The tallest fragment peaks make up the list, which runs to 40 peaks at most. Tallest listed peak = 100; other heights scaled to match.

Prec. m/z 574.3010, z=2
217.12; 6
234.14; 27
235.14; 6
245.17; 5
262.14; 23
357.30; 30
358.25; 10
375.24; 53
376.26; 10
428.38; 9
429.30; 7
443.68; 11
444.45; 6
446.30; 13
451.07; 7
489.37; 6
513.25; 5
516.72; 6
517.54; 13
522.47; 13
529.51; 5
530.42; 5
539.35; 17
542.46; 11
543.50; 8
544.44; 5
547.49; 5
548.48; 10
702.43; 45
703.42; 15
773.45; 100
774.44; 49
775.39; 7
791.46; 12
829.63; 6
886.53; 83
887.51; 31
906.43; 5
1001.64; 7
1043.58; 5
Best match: NFLAC(+57.02)NAPIK - 99%
Order taken from the database: P8-I9
Annotated peaks: a2 234.14 | b2-NH3 245.17 | b2 262.14 | y3 357.30 | b3 375.24 | b3 13C 376.26 | y4 428.38 | y8++ 443.68 | b4 446.30 | y9++ 517.54 | y5 542.46 | y6 702.43 | y6 13C 703.42 | y7 773.45 | y7 13C 774.44 | b7 791.46 | y8 886.53 | y8 13C 887.51 | b9 1001.64

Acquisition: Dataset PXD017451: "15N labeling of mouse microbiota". Sample details: organism: Mus musculus gut microbiota; material: stool; treatment: 15N-labelled diet; mixture: labelled sample plus unlabelled day 0 reference. Proteolytic enzyme: trypsin. For these measurements the instrument was LTQ Orbitrap Elite and fragmentation was done by CID. Expect fragment mass errors of up to 0.5 m/z.